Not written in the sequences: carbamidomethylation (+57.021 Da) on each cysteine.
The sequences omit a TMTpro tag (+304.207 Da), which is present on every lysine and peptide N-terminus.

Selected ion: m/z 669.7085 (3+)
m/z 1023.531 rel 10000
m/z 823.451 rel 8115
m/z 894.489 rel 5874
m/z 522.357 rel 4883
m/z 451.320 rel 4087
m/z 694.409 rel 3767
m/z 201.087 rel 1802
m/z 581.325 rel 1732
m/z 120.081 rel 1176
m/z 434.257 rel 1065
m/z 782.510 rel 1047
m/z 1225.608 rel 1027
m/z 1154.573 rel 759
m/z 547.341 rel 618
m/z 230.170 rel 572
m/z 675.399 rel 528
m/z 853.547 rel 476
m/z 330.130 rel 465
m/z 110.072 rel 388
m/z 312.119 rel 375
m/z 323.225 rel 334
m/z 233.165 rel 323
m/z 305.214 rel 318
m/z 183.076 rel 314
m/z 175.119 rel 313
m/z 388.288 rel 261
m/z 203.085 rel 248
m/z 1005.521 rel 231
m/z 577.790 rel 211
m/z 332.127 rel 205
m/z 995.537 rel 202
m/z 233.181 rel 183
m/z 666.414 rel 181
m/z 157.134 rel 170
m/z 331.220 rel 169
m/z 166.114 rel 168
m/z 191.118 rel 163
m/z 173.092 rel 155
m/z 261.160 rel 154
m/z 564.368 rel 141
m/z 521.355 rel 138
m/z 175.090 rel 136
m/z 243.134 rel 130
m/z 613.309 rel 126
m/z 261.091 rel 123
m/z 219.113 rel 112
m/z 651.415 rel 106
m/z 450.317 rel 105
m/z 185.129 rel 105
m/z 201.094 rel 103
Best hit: EFIEAEMALFAK
Assignment confidence: confident, 99%
Modifications: only the fixed ones
Formula: C81[13C]14H149N15[15N]4O25S
Precursor error: -0.4 ppm
Matched intensity: 92%
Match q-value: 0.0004
Protein's organism: Python bivittatus
Annotated peaks: 1023.531 b6 | 823.451 b4 | 894.489 b5 | 522.357 y2 | 451.320 y1 | 694.409 b3 | 201.087 int EA | 581.325 b2 | 120.081 imm(F) | 434.257 b1 | 782.510 y4 | 1225.608 b8 | 1154.573 b7 | 853.547 y5 | 330.130 int EAE | 312.119 int EAE-H2O | 233.165 int FI-CO | 305.214 intact tag | 183.076 int EA-H2O | 203.085 int MA | 1005.521 b6-H2O | 332.127 int AEM | 995.537 a6 | 666.414 a3 | 157.134 int AL-CO | 191.118 int FA-CO | 173.092 int EA-CO | 261.160 int FI | 175.090 int MA-CO | 243.134 int IE | 261.091 int EM | 219.113 int FA | 651.415 y3-H2O | 185.129 int AL

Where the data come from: Sample from Python bivittatus. Sample details: material: heart ventricle tissue; mixed: pooled feeding timepoints (TMT multiplex). Proteolytic enzyme: trypsin. For these measurements the instrument was Q Exactive HF-X. Where isotope peaks gave a fragment's charge, it was converted to its singly charged m/z.